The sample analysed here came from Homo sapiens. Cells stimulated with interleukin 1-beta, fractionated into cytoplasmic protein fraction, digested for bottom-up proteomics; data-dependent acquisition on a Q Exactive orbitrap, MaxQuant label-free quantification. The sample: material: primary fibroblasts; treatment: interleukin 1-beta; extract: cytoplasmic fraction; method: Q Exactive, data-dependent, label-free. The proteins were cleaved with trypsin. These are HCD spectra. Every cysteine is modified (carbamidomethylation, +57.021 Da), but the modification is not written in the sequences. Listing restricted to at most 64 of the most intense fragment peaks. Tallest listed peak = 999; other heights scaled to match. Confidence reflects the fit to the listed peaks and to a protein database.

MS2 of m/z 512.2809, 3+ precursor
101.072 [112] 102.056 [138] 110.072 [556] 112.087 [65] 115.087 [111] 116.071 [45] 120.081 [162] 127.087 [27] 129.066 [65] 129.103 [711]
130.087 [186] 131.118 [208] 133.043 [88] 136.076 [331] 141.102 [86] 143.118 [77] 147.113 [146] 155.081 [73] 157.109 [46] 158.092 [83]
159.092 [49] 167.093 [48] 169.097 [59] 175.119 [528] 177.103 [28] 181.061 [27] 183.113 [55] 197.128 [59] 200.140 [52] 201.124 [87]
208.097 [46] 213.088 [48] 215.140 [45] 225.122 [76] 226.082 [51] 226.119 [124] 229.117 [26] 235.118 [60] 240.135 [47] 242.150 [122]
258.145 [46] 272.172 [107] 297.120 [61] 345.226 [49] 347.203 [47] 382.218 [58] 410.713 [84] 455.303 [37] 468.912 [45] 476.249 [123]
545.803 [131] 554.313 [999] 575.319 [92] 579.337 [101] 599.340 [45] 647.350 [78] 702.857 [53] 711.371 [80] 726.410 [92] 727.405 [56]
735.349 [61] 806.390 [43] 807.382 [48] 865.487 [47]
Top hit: LQADPQRFPHGIR (0.99)
Molecular formula: C68H107N23O18 | Calculated monoisotopic mass: 1533.8164 Da | Error: +2.9 ppm | Protein: Alpha-galactosidase A (GLA, P06280) | Taxon: Homo sapiens | Order not shown by the fragments: A3-D4, P5-R7, P9-H10, G11-I12
What each peak is:
101.072 [112] [imm. Q] 102.056 [138] [unknown] 110.072 [556] [imm. H] 112.087 [65] [imm. R-NH3] 115.087 [111] [unknown] 116.071 [45] [unknown] 120.081 [162] [imm. F] 127.087 [27] [unknown] 129.066 [65] [unknown] 129.103 [711] [unknown]
130.087 [186] [unknown] 131.118 [208] [unknown] 133.043 [88] [unknown] 136.076 [331] [unknown] 141.102 [86] [unknown] 143.118 [77] [unknown] 147.113 [146] [unknown] 155.081 [73] [unknown] 157.109 [46] [y1-H2O] 158.092 [83] [y1-NH3]
159.092 [49] [unknown] 167.093 [48] [unknown] 169.097 [59] [unknown] 175.119 [528] [y1] 177.103 [28] [unknown] 181.061 [27] [unknown] 183.113 [55] [unknown] 197.128 [59] [unknown] 200.140 [52] [unknown] 201.124 [87] [unknown]
208.097 [46] [unknown] 213.088 [48] [DP internal] 215.140 [45] [unknown] 225.122 [76] [b2-NH3] 226.082 [51] [unknown] 226.119 [124] [PQ internal] 229.117 [26] [unknown] 235.118 [60] [PH internal] 240.135 [47] [unknown] 242.150 [122] [b2]
258.145 [46] [unknown] 272.172 [107] [unknown] 297.120 [61] [unknown] 345.226 [49] [y3] 347.203 [47] [unknown] 382.218 [58] [PQR internal] 410.713 [84] [unknown] 455.303 [37] [unknown] 468.912 [45] [unknown] 476.249 [123] [unknown]
545.803 [131] [y9-NH3^2] 554.313 [999] [y9^2] 575.319 [92] [unknown] 579.337 [101] [y5] 599.340 [45] [unknown] 647.350 [78] [y11^2] 702.857 [53] [y12-NH3^2] 711.371 [80] [y12^2] 726.410 [92] [y6] 727.405 [56] [unknown]
735.349 [61] [unknown] 806.390 [43] [unknown] 807.382 [48] [unknown] 865.487 [47] [y7-NH3]